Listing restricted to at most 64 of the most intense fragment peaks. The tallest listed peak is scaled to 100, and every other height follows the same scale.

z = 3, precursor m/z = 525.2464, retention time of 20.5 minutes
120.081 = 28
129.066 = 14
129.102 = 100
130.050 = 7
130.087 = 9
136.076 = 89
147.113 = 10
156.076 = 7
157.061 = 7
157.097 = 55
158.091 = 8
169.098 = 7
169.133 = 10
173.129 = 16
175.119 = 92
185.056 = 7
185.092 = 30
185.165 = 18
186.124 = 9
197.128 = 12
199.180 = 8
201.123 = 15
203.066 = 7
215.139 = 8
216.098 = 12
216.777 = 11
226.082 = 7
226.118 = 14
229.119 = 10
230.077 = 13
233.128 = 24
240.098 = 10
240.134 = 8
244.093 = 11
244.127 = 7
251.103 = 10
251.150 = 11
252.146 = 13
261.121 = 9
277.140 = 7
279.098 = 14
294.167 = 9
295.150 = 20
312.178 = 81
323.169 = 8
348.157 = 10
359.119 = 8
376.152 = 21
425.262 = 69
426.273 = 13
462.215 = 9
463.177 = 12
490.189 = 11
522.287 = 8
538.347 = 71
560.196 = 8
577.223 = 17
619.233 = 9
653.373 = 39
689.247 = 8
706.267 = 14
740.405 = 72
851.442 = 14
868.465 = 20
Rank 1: SPYDNEQSDLIHR [0.99]
Theoretical neutral mass: 1572.7168 Da | Mass error: +0.3 ppm | Matched intensity: 70% | Bonds covered: 11 of 12 | Observed mass: 1572.717 Da | Stretches of unproven order: S1-P2
Peaks accounted for:
175.119  y1 +R
312.178  y2 +H
425.262  y3 +I
538.347  y4 +L
653.373  y5 +D
740.405  y6 +S
868.465  y7 +Q
185.092  b2 +SP
348.157  b3 +Y
463.177  b4 +D
577.223  b5 +N
706.267  b6 +E
158.091  y1-NH3
294.167  y2-H2O
295.150  y2-NH3
851.442  y7-NH3
560.196  b5-NH3
689.247  b6-NH3
157.097  a2
185.056  int. SD-H2O
201.123  int. DL-CO
203.066  int. SD
216.098  int. QS
226.082  int. NE-H2O
229.119  int. DL
230.077  int. DN
233.128  int. PY-CO
244.093  int. NE
251.103  int. YD-CO
251.150  int. IH
261.121  int. PY
279.098  int. YD
359.119  int. DNE
376.152  int. PYD
619.233  int. PYDNE
136.076  imm Y

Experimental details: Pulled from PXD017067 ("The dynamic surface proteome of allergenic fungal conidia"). The digest was prepared with trypsin. Source instrument: Q Exactive.